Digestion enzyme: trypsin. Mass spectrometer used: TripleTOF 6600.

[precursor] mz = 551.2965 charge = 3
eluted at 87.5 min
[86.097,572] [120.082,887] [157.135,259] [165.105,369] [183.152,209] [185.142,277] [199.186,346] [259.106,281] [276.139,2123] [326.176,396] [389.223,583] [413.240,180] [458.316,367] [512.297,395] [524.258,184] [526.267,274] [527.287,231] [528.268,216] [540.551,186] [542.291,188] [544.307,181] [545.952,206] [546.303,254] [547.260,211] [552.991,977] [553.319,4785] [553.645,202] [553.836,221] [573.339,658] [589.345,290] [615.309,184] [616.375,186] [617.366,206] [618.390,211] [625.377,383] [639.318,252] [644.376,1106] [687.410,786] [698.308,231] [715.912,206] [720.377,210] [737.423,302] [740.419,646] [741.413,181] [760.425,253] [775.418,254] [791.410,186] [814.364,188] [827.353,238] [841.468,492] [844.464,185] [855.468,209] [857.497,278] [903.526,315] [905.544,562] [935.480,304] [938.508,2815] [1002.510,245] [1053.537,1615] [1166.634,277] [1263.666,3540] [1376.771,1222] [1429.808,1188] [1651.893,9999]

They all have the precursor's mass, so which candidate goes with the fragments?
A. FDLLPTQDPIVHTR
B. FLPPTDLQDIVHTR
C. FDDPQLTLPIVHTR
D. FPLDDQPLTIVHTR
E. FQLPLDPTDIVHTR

(E)
Ion matches (b and y): 2 for A, 3 for B, 3 for C, 2 for D and 11 for E.

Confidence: 0.99
Assigned peaks:
* 512.297 = y4
* 625.377 = y5
* 740.419 = y6
* 841.468 = y7
* 938.508 = y8
* 1053.537 = y9
* 527.287 = y9^2
* 1166.634 = y10
* 1263.666 = y11
* 1376.771 = y12
* 276.139 = b2
* 389.223 = b3
* 259.106 = b2-NH3
* 1651.893 = precursor
* 326.176 = int. PLD
* 86.097 = imm(L/I)
* 120.082 = imm(F)